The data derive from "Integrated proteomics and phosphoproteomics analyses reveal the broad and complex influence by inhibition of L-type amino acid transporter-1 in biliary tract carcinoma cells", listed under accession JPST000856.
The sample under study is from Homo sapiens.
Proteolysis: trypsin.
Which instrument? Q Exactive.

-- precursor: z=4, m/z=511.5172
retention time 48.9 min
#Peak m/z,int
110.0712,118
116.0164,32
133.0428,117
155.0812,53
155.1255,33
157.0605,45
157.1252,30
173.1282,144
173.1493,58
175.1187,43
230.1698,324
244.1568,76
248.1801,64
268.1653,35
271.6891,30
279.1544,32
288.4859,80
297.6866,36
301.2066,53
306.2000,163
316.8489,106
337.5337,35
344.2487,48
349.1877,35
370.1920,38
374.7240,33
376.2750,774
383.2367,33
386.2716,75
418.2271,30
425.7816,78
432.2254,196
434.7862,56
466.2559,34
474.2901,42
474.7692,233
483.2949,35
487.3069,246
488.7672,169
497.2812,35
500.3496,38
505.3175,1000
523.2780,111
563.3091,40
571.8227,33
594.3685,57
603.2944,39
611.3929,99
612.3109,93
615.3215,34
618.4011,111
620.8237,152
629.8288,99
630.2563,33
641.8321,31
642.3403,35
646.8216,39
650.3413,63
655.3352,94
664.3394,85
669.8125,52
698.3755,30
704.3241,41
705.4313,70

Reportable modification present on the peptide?
Yes, the peptide carries a TMT 6/10/11-plex tag on the N-terminus, phosphorylation on S3, carbamidomethylation on C7 and a TMT 6/10/11-plex tag on K13.

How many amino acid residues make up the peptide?
Its length is 13 residues.

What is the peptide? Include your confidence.
#1 [+229.1629]-RRS[+79.9663]PGLC[+57.0215]SDSLEK[+229.1629] (very strong)

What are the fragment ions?
mz,ion
133.0428,immonium C(cam)
155.0812,PG internal
230.1698,cleaved tag
244.1568,y2-H2O²⁺
268.1653,PGL internal
271.6891,b2²⁺
288.4859,b5³⁺
306.2000,b3-H3PO4²⁺
376.2750,y1
383.2367,b5-H3PO4²⁺
386.2716,b1
432.2254,b5²⁺
487.3069,y2-H2O
488.7672,b6²⁺
505.3175,y2
563.3091,b8-H3PO4²⁺
603.2944,b8-H2O²⁺
611.3929,b3-H3PO4
618.4011,y3
620.8237,b9-H3PO4²⁺
630.2563,PGLC[+57.0215]SD internal
664.3394,b10-H3PO4²⁺
669.8125,b9²⁺
704.3241,b10-H2O²⁺
705.4313,y4

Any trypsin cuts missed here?
Uncut after R1 and R2; total 2.